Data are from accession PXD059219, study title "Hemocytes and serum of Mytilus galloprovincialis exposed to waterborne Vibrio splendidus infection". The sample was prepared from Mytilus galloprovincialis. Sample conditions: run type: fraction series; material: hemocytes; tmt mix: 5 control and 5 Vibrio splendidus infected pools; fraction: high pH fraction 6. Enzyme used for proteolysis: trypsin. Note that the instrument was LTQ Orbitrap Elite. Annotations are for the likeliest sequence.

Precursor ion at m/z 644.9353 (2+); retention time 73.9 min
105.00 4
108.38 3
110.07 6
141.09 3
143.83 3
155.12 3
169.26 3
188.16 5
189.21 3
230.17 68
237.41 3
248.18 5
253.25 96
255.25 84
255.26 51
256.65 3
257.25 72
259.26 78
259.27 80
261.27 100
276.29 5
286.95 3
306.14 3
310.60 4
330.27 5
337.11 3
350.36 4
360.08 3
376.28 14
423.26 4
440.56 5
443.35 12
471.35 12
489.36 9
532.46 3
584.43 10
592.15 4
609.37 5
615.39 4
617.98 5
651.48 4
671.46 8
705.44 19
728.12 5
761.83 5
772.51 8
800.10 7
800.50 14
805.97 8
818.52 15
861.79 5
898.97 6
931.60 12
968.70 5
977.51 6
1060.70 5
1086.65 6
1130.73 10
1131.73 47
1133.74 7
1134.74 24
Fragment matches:
| m/z | ion |
|---|---|
| 230.17 | cleaved tag |
| 330.27 | a1 |
| 376.28 | y1 |
| 443.35 | a2 |
| 471.35 | b2 |
| 489.36 | y2 |
| 584.43 | b3 |
| 671.46 | b4 |
| 705.44 | y4 |
| 772.51 | a5 |
| 800.50 | b5 |
| 818.52 | y5 |
| 931.60 | y6 |
Likeliest peptide: K[+229.1629]IISELK[+229.1629], doubtful; or K[+229.1629]LLSEIK[+229.1629], doubtful; or K[+229.1629]LISEIK[+229.1629], doubtful; or K[+229.1629]LISELK[+229.1629], doubtful
Precursor neutral mass: 1287.856 Da